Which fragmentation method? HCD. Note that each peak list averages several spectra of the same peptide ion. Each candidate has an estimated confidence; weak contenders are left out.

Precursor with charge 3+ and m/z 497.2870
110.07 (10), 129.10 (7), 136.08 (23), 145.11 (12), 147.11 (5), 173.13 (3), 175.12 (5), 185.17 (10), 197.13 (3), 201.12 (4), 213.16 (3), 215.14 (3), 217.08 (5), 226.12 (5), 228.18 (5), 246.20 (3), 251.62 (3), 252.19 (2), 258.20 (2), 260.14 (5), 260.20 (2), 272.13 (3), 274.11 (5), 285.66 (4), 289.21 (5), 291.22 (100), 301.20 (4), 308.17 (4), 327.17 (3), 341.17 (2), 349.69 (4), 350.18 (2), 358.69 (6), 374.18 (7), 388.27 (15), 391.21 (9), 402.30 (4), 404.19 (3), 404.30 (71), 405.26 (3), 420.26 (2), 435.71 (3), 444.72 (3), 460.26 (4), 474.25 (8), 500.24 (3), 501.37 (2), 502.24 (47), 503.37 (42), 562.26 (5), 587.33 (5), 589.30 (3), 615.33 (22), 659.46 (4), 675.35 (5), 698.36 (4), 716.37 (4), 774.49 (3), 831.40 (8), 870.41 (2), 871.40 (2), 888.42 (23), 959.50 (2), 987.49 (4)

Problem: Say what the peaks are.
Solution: 291.22: y1; 404.30: y2; 503.37: y3; 252.19: y3^2; 659.46: y5; 774.49: y6; 260.14: b1; 374.18: b2; 502.24: b3; 615.33: b4; 716.37: b5; 831.40: b6; 888.42: b7; 987.49: b8; 698.36: b5-18; 870.41: b7-18; 871.40: b7-17; 474.25: a3; 587.33: a4; 959.50: a8; 185.17: internal VI-28; 197.13: internal LT-18; 213.16: internal VI; 215.14: internal LT; 217.08: internal TD; 272.13: internal DGV; 274.11: internal TDG; 145.11: tag ion

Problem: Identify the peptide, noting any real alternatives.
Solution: (+144.10)-DNQLTDGVVIK(+144.10)
P(correct): 0.99

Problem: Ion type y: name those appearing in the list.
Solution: y1, y2, y3, y5 and y6.